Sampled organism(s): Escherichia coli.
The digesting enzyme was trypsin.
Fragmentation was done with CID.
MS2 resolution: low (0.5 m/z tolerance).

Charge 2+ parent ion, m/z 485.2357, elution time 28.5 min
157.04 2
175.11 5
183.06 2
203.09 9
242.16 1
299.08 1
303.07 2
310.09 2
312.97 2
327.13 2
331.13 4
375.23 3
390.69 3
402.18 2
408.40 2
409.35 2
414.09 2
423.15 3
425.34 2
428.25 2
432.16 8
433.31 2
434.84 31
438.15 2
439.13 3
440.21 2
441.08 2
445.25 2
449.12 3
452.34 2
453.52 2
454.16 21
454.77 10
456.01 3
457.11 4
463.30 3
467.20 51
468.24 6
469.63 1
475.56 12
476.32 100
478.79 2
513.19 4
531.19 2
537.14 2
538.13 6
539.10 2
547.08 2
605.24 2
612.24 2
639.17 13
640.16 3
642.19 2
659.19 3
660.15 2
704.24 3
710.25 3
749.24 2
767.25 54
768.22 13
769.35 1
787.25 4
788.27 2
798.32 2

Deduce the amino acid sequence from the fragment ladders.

Precursor m/z = 485.2357, charge = 2+, neutral mass = 968.457 Da.

y ions: C-terminus first, starting mass water plus a proton (19.018):
y ion 423.15: +404.13 = residues left unassigned
y ion 538.13: +114.98 = D
y ion 639.17: +101.04 = T
y ion 710.25: +71.08 = A
y ion 767.25: +57.00 = G
Remaining mass between the last y ion and MH+: 202.21 = a gap, perhaps A + M, or D + S, or T + T

b series, N-terminal residue first, counted from a proton (1.007):
b2 203.09: +202.08 = a gap, perhaps A + M, or D + S, or T + T
b ion 331.13: +128.04 = a gap, perhaps K/Q, or A + G
b ion 432.16: +101.03 = T

That gives <gap 202.08>GATD<gap 404.13>; these steps do not settle the rest.

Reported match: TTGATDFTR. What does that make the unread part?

Gap 202.08 -> TT (202.095)
Gap 404.13 -> FTR (404.217)
Total: 968.456 Da calculated, 968.457 Da from the precursor.

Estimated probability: 0.99
Ion assignments: 203.09 b2, 303.07 a4, 331.13 b4, 414.09 b5-H2O, 423.15 y3, 432.16 b5, 433.31 b5 iso1, 434.84 y8++, 476.32 parent-H2O++, 538.13 y4, 539.10 y4 iso1, 639.17 y5, 640.16 y5 iso1, 710.25 y6, 749.24 y7-H2O, 767.25 y7, 768.22 y7 iso1